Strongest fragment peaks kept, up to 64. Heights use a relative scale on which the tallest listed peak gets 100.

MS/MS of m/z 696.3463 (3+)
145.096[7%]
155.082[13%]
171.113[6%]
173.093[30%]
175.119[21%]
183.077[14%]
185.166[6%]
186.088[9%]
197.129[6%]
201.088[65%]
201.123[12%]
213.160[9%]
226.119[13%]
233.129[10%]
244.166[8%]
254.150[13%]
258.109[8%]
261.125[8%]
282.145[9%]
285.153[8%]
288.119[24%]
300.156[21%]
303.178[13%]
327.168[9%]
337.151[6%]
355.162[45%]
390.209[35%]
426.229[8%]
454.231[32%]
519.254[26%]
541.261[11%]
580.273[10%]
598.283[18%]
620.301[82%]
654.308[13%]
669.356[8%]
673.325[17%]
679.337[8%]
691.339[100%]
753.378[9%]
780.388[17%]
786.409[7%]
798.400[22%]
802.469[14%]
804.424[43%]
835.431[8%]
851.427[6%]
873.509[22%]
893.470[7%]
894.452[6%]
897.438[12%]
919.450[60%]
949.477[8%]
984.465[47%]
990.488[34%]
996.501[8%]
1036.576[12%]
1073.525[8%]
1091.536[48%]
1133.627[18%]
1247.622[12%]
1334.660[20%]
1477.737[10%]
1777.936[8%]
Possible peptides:
1. EAVPGAEVSGVTADLATESGAR, 0.99
Chemical formula: C86H143N25O35 | Monoisotopic mass: 2086.0178 Da | Mass error: -0.4 ppm | Backbone bonds with an ion: 17 of 21 | Protein: 3-oxoacyl-[acyl-carrier-protein] reductase FabG (fabG15, A0ABY3ZCI7) | Residues: 53-74 | Order not fixed by the main ion series: E1-A2, P4-G5, A6-E7, G20-A21
Assigned peaks: {"175.119": "y1", "303.178": "y3", "390.209": "y4", "519.254": "y5", "620.301": "y6", "691.339": "y7", "804.424": "y8", "919.450": "y9", "990.488": "y10", "1091.536": "y11", "1247.622": "y13", "1334.660": "y14", "894.452": "y19(2+)", "201.088": "b2", "300.156": "b3", "454.231": "b5", "654.308": "b7", "753.378": "b8", "897.438": "b10", "996.501": "b11", "673.325": "y7-18", "786.409": "y8-18", "1073.525": "y11-18", "183.077": "b2-18", "282.145": "b3-18", "173.093": "a2", "155.082": "int(PG)", "171.113": "int(AV)", "197.129": "int(VP)", "201.123": "int(VT)", "226.119": "int(PGA)", "254.150": "int(VPG)", "258.109": "int(GAE)", "288.119": "int(TAD)", "355.162": "int(PGAE)", "541.261": "int(PGAEVS)"}

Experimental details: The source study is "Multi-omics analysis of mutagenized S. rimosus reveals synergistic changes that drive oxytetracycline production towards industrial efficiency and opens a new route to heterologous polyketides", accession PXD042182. Species of origin: Streptomyces rimosus subsp. rimosus. Enzyme used for proteolysis: trypsin. The data come from Q Exactive HF. Where isotope peaks gave a fragment's charge, it was converted to its singly charged m/z.